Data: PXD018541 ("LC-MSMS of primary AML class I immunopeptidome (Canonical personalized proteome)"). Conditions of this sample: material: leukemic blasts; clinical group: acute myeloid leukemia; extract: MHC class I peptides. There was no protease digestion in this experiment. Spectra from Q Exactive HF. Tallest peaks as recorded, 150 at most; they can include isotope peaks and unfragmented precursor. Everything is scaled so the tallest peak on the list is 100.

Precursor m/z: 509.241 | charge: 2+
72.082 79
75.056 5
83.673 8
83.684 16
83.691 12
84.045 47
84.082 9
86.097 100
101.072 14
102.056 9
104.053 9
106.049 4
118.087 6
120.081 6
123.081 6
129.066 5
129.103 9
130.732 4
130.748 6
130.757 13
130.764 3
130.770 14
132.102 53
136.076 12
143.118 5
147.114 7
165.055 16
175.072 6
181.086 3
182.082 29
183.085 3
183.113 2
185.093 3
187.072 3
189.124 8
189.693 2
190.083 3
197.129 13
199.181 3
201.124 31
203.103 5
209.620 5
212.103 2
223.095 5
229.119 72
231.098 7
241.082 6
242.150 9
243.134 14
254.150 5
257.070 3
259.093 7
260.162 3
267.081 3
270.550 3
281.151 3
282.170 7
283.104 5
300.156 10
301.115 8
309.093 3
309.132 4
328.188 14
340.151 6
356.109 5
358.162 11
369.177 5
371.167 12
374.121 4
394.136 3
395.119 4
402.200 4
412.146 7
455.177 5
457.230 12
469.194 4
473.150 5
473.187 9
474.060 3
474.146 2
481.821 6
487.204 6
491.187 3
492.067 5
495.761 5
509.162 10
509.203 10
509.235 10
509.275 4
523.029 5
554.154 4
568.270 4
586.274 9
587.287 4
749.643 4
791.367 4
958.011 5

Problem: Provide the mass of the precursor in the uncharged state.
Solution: Result 1016.467 Da; calc: (m/z − 1.00728) × 2.

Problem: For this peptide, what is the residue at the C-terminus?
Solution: Leucine or isoleucine, written L/I.

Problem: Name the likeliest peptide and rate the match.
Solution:
  VEVEEDGQL - 99%

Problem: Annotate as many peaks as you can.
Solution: imm V = 72.08 | imm E-H2O = 84.05 | imm L/I = 86.10 | imm Q = 101.07 | imm E = 102.06 | y_1 = 132.10 | a_2 = 201.12 | b_2 = 229.12 | int EE-CO = 231.10 | int EE-H2O = 241.08 | y_2-H2O = 242.15 | y_2-NH3 = 243.13 | int EE = 259.09 | y_2 = 260.16 | y_3-NH3 = 300.16 | int DGQ = 301.12 | b_3 = 328.19 | int EVE-H2O = 340.15 | int EED-H2O = 356.11 | int EVE = 358.16 | int EED = 374.12 | b_4 = 457.23 | int VEED = 473.19 | int EVEE = 487.20 | b_5 = 586.27